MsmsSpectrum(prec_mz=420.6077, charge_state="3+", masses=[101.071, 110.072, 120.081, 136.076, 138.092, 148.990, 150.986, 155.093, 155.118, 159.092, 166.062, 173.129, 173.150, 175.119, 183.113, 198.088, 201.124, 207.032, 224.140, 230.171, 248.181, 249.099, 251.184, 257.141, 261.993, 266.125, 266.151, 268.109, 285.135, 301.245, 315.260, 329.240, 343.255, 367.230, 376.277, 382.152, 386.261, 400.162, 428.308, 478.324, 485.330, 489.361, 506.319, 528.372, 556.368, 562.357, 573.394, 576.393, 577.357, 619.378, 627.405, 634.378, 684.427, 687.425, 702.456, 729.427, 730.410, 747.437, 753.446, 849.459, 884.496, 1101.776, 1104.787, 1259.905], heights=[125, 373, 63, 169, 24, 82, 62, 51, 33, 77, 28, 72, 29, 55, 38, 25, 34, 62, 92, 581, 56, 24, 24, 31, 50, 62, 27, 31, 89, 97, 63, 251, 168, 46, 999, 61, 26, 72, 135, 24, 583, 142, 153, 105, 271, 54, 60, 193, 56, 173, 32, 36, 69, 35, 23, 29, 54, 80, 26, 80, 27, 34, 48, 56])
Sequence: (+229.16)-VVGAQSLK(+229.16)
Probability: 99%
Modified residues: a TMT 6/10/11-plex tag on the N-terminus and a TMT 6/10/11-plex tag on K8
Formula: C51[13C]8H104N12[15N]2O15
Theoretical neutral mass: 1258.8015 Da
Bonds covered: 7 of 7
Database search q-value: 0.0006
From protein: 6-phosphogluconate dehydrogenase, decarboxylating (PGD, P52209)
Position in protein: 52-59
Protein's organism: Homo sapiens
Observed mass: 1258.801 Da
Peak assignments:
ion	m/z
y1	376.277
b3	485.330
intact tag	230.171
b4	556.368
b1	329.240
y3	576.393
y2	489.361
b2	428.308
immonium Q	101.071
a4	528.372
a1	301.245
int SL-CO	173.129
b5	684.427
int SL-H2O	183.113
y4-NH3	687.425
int SL	201.124
b6-H2O	753.446

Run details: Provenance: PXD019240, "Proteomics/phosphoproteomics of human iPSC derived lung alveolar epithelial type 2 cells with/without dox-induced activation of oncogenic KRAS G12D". Taxonomy: Homo sapiens. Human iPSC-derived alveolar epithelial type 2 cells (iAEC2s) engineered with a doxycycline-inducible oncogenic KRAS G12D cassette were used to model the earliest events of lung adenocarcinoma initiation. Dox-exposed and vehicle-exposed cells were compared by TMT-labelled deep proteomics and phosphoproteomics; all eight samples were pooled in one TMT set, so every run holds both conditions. Conditions of this sample: strain: iPSC line with NKX2-1 GFP and SFTPC tdTomato reporters; material: iPSC-derived alveolar epithelial type 2 cells; genotype: doxycycline-inducible KRAS G12D in AAVS1; extract: whole proteome; tmt mix: doxycycline vs vehicle. Enzymatic digestion was performed using trypsin. The measurements were made on Q Exactive HF-X. The software merged each recognised isotope cluster into one peak at charge 1.